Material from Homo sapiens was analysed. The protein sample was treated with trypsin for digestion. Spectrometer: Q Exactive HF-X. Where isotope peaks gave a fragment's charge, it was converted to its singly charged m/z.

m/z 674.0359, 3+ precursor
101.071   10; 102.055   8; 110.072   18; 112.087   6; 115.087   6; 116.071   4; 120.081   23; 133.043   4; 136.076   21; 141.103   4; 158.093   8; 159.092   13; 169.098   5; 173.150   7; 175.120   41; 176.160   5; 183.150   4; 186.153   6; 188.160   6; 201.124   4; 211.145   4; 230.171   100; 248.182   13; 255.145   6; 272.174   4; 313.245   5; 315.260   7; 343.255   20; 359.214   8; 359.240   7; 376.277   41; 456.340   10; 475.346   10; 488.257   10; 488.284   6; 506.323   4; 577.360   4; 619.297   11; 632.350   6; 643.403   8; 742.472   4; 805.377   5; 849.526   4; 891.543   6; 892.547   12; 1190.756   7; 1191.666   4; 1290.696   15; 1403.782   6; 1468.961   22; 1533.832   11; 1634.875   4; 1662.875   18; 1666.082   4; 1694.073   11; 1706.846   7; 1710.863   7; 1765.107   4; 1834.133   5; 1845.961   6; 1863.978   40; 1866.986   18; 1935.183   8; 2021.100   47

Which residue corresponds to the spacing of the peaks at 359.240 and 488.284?
Measured gap 129.044 versus residue mass 129.043: a match to glutamate (E).

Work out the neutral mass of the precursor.
Taking the proton mass 1.00728 off the m/z and then multiplying by 3 gives 2019.086 Da.

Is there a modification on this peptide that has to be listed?
Yes, the peptide is modified: a TMT 6/10/11-plex tag on the N-terminus and a TMT 6/10/11-plex tag on K6.

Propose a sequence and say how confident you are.
(+229.16)-EEMWQK(+229.16)IEELAR (secure)

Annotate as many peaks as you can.
230.17 (tag ion), 175.12 (y1), 1290.70 (b6), 159.09 (immonium W), 619.30 (b3), 101.07 (immonium Q), 488.26 (b2), 359.21 (b1), 158.09 (y1-17), 102.06 (immonium E), 359.24 (y3), 488.28 (y4), 1403.78 (b7), 112.09 (immonium R-17), 805.38 (b4)

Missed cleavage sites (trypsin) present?
The chain stayed uncut after K6, which makes 1.